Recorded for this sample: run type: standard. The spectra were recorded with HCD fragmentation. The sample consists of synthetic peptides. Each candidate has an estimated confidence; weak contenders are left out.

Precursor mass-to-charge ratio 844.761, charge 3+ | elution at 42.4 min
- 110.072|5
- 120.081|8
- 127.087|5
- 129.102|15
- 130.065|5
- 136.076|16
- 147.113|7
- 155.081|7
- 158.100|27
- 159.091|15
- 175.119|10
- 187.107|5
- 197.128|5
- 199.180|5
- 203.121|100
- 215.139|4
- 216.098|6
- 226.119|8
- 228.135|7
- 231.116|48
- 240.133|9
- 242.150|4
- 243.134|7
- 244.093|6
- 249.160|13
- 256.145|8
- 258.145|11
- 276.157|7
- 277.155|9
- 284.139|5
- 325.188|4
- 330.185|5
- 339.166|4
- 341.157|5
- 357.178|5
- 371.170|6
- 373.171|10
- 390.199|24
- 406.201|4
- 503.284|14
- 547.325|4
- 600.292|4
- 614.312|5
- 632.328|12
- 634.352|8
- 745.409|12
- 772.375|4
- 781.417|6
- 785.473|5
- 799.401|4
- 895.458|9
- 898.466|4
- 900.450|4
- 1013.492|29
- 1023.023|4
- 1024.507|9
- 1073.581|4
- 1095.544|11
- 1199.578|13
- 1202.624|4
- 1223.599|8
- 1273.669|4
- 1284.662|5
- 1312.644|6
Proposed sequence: MVVSAGPWSSEKAETNILEINEK, 99%
PTMs: none
Formula: C110H178N28O38S
Explained intensity: 61%
Observed mass: 2531.261 Da
Order taken from the database: M1-V2, S4-A5, G6-K12, T15-I17
Identified fragments:
mz,ion
127.087,internal-GP-CO
129.102,y1-H2O
147.113,y1
155.081,internal-GP
159.091,imm(W)
187.107,internal-VS
203.121,a2
215.139,internal-LE-CO
216.098,internal-TN
226.119,internal-AGP
228.135,internal-NI
231.116,b2
243.134,internal-LE
244.093,internal-NE
256.145,internal-PW-CO
258.145,y2-H2O
276.157,y2
284.139,internal-PW
330.185,b3
339.166,internal-EIN-H2O
357.178,internal-EIN
371.170,internal-PWS
373.171,y3-NH3
390.199,y3
503.284,y4
614.312,y5-H2O
632.328,y5
745.409,y6
1023.023,y18²⁺
1073.581,y9
1202.624,y10
1273.669,y11
1312.644,b13-H2O